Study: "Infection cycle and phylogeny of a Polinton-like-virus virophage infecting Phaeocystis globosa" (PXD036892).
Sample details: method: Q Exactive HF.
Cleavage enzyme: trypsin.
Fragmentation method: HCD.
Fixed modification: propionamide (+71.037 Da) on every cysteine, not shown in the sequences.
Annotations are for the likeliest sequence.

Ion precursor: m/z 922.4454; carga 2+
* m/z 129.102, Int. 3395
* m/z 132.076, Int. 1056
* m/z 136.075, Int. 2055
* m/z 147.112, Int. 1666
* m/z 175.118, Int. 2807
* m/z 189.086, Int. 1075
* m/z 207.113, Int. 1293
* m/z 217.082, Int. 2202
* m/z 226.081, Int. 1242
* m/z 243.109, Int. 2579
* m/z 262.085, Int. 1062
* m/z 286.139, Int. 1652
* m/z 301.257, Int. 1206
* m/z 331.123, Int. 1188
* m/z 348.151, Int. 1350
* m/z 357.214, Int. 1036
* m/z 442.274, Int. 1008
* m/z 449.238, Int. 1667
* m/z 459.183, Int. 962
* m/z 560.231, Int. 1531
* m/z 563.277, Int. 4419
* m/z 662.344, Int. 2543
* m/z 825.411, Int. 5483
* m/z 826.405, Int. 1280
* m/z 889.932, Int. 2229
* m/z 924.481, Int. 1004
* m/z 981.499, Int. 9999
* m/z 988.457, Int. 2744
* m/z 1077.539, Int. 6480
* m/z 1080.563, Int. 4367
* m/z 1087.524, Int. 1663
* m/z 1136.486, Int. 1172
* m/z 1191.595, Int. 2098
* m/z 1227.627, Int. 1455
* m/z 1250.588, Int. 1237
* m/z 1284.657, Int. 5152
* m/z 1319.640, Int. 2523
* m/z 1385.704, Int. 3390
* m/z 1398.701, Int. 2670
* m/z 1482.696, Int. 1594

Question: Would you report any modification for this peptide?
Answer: No reportable modification.

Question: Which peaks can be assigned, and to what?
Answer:
- 981.499: y9
- 825.411: y7
- 1284.657: y12
- 563.277: y5
- 1080.563: y10
- 129.102: y1-18
- 1385.704: y13
- 243.109: internal-NQ
- 662.344: y6
- 217.082: b2
- 136.075: Y immonium
- 449.238: y4
- 147.112: y1
- 560.231: b5
- 1227.627: y11
- 331.123: b3
- 189.086: a2
- 924.481: y8
- 459.183: b4

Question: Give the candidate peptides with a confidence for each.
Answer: SENQTGFVGVYVNTSNK
Estimated confidence: 0.99

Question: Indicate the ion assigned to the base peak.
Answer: m/z 981.499: y9, the last 9 residues (GVYVNTSNK), charge 1+.